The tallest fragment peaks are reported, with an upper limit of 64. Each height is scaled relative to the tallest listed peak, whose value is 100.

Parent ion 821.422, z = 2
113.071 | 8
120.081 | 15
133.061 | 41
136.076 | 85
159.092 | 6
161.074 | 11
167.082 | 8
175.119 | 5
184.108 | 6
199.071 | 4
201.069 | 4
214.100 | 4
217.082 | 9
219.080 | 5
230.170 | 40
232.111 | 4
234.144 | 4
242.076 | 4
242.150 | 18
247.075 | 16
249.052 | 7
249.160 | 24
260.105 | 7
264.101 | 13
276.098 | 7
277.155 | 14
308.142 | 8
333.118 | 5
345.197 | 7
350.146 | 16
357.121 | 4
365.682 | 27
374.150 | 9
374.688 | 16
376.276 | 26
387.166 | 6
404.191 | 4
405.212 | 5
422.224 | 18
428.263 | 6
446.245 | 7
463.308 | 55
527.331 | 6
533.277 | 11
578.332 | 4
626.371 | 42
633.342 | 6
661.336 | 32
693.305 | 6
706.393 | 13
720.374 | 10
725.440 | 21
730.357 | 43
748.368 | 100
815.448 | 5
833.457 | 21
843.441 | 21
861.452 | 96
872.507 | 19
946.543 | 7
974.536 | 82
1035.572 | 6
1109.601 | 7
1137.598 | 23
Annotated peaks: 133.061 = y1 +N, 264.101 = y2 +M, 345.197 = b1 +[TMT6plex]-D, 446.245 = b2 +T, 533.277 = b3 +S, 661.336 = b4 +Q, 748.368 = b5 +S, 861.452 = b6 +I, 974.536 = b7 +L, 1137.598 = b8 +Y, 247.075 = y2-NH3, 374.150 = y3-H2O, 730.357 = b5-H2O, 843.441 = b6-H2O, 633.342 = a4, 720.374 = a5, 833.457 = a6, 946.543 = a7, 1109.601 = a8, 232.111 = int(QM-CO), 242.150 = int(LQ), 249.160 = int(LY-CO), 260.105 = int(QM), 277.155 = int(LY), 405.212 = int(YLQ), 136.076 = immonium Y, 230.170 = cleaved tag
Putative peptide: [TMT6plex]-DTSQSILYLQMN
Probability: 99%
Modifications: a TMT 6/10/11-plex tag on the N-terminus; Cleavages seen: 10 of 11; Neutral mass: 1640.829 Da

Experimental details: Organism of origin: Homo sapiens. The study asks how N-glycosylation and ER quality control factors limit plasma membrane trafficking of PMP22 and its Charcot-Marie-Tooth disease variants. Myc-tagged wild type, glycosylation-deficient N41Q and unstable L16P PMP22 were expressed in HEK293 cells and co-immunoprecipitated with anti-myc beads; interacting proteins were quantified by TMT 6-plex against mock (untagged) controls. Recorded for this sample: strain: HEK293; material: cell lysate; treatment: anti-myc co-immunoprecipitation (PMP22 bait); extract: anti-myc immunoprecipitate; method: TMT 6-plex, MudPIT LC-MS/MS. Enzymatic digestion was performed using trypsin. Fragmentation by HCD.